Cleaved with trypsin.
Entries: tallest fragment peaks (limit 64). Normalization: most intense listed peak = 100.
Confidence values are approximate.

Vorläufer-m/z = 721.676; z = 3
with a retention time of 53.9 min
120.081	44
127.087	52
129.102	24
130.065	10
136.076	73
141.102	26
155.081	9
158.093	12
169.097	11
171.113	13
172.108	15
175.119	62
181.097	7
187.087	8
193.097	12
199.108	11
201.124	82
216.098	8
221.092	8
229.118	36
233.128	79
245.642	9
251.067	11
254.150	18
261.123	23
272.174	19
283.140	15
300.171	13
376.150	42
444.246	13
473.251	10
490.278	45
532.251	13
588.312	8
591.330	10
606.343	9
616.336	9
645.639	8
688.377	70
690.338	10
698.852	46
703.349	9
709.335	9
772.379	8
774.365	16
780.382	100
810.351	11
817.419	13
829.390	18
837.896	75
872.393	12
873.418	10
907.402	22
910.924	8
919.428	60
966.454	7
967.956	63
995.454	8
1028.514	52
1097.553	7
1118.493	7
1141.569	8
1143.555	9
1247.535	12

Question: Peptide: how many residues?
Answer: Residues: 18.

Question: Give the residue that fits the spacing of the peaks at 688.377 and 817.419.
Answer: For a gap of 129.042, the match is glutamate (E), with residue mass 129.043.

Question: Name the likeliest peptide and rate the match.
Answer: VEPYDYPRDPNEPTPAFR
Posterior probability: 99%

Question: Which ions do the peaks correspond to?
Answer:
- y1, 175.119
- y4, 490.278
- y4^2, 245.642
- y5, 591.330
- y6, 688.377
- y7, 817.419
- y9, 1028.514
- y12^2, 698.852
- y13^2, 780.382
- y14^2, 837.896
- y15^2, 919.428
- y16^2, 967.956
- y16^3, 645.639
- b2, 229.118
- y1-NH3, 158.093
- y4-NH3, 473.251
- y12-NH3^2, 690.338
- y14-NH3^2, 829.390
- a2, 201.124
- internal PA-CO, 141.102
- internal PA, 169.097
- internal PT-CO, 171.113
- internal PT-H2O, 181.097
- internal PT, 199.108
- internal PY-CO, 233.128
- internal PY, 261.123
- internal PYD, 376.150
- internal DYPR, 532.251
- immonium F, 120.081
- immonium Y, 136.076